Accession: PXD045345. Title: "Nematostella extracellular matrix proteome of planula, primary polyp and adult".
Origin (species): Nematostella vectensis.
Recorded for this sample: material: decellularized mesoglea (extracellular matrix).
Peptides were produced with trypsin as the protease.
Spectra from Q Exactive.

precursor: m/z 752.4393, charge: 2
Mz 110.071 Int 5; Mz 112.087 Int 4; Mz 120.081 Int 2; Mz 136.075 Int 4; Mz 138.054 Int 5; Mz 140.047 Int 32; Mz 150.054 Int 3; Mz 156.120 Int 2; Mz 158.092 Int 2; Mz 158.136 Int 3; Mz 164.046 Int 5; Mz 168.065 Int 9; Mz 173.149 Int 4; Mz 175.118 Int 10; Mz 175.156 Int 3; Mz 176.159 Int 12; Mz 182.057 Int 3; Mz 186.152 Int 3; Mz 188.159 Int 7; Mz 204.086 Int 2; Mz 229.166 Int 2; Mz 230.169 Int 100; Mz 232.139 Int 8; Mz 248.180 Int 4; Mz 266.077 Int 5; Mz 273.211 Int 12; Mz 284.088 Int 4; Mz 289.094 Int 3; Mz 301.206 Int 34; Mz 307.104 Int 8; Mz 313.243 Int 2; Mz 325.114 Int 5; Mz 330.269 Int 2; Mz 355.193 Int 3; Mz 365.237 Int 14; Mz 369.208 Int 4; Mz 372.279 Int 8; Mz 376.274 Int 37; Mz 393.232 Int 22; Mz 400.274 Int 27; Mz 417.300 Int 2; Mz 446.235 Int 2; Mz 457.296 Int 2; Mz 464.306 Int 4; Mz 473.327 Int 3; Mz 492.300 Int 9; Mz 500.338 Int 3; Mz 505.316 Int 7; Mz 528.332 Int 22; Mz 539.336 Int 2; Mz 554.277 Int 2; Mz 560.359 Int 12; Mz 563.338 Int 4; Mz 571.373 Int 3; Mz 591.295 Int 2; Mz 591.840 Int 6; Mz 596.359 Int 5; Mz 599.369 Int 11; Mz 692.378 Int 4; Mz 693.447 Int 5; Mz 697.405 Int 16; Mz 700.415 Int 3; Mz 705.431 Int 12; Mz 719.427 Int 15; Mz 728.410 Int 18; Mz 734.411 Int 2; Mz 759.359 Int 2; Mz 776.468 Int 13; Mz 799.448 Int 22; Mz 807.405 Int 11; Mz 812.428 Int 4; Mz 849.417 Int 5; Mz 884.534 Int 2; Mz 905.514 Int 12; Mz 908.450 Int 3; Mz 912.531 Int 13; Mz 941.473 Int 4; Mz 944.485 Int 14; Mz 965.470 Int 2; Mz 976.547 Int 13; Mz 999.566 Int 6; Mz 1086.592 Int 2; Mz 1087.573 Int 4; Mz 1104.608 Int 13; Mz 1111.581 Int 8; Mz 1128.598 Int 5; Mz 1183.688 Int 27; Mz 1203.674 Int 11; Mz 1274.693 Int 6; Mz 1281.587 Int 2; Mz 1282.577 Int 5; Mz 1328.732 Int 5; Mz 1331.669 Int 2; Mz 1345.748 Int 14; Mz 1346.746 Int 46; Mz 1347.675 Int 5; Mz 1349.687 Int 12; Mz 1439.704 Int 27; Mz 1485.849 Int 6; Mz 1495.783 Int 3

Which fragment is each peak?
  230.169 intact tag
  376.274 y(1)
  301.206 b(1)
  400.274 b(2)
  528.332 b(3)
  799.448 b(6)
  728.410 b(5)
  976.547 y(7)
  912.531 b(7)
  1104.608 y(8)
  776.468 y(5)
  705.431 y(4)
  905.514 y(6)
  273.211 a(1)
  1203.674 y(9)
  599.369 b(4)
  372.279 a(2)
  1111.581 b(9)-NH3
  505.316 y(2)
  999.566 b(8)
  1128.598 b(9)
  1087.573 y(8)-NH3
  500.338 a(3)
  700.415 a(5)
  571.373 a(4)
  1086.592 y(8)-H2O
  884.534 a(7)

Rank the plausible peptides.
(tmt)-AVQAEAISEK(tmt)
Assignment confidence: almost certain, 99%
Competing matches: none

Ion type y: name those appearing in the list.
y1, y2, y4, y5, y6, y7, y8 and y9.

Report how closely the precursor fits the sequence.
The mass error is -4.6 ppm, as the calculated m/z is 752.4428.

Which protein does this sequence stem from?
AAA+ ATPase domain-containing protein (NEMVEDRAFT_v1g244806, A7SF03), residues 1761 to 1770.

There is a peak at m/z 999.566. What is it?
It is b(8) at m/z 999.566: the first 8 residues (AVQAEAIS), charge 1+.